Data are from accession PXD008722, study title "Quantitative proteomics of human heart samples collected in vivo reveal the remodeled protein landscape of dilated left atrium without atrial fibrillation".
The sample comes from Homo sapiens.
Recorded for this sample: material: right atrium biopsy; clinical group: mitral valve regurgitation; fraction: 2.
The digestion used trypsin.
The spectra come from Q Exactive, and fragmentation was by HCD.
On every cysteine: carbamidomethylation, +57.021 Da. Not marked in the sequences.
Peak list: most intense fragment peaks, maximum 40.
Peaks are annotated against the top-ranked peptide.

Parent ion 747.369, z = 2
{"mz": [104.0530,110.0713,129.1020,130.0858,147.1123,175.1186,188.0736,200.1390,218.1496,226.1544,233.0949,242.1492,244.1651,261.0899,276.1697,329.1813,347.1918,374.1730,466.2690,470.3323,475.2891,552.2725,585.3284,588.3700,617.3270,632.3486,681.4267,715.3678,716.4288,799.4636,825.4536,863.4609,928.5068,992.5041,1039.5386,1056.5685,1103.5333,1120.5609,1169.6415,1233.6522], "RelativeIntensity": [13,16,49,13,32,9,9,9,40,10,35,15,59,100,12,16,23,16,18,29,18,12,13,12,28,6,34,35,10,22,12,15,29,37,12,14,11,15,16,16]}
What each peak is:
mz,ion
147.11,y1
218.15,y2
347.19,y3
475.29,y4
588.37,y5
716.43,y6
863.46,y7
992.50,y8
1120.56,y9
1233.65,y10
617.33,y10^2
261.09,b2
374.17,b3
129.10,y1-H2O
130.09,y1-NH3
200.14,y2-H2O
329.18,y3-H2O
799.46,y7-CH4SO
928.51,y8-CH4SO
1056.57,y9-CH4SO
1103.53,y9-NH3
552.27,y9-NH3^2
1169.64,y10-CH4SO
585.33,y10-CH4SO^2
233.09,a2
715.37,parent-CH4SO^2
242.15,LQ internal
104.05,imm M
ID: MELQEM(+15.99)QLKEAK
How sure: toss-up, 50%
Alternative assignments: MEIQEM(+15.99)QLKEAK [toss-up, 50%]